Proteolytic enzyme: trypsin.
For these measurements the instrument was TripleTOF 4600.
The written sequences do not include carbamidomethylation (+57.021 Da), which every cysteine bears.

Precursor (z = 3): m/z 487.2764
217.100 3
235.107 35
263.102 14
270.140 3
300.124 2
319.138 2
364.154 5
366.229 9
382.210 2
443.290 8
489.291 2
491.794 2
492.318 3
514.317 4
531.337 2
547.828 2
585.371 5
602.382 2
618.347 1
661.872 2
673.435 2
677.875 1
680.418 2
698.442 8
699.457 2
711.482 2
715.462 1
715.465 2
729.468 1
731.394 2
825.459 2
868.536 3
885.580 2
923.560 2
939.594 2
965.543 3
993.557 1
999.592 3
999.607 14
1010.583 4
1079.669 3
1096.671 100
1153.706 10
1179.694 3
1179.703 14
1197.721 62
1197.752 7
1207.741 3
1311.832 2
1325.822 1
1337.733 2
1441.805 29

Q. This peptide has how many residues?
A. 13 residues in total.

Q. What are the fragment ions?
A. 1096.671 y10; 1197.721 y11; 235.107 a2; 999.607 y9; 263.102 b2; 366.229 y10 3+; 698.442 y6-NH3; 443.290 y8 2+; 364.154 b3; 514.317 y4-NH3; 1179.694 y11-H2O; 868.536 y8-NH3; 491.794 y9-NH3 2+; 602.382 y5; 382.210 int PNGI; 531.337 y4; 885.580 y8; 715.462 y6

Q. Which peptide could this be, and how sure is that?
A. DFTPNGIIASLRR, probability 99%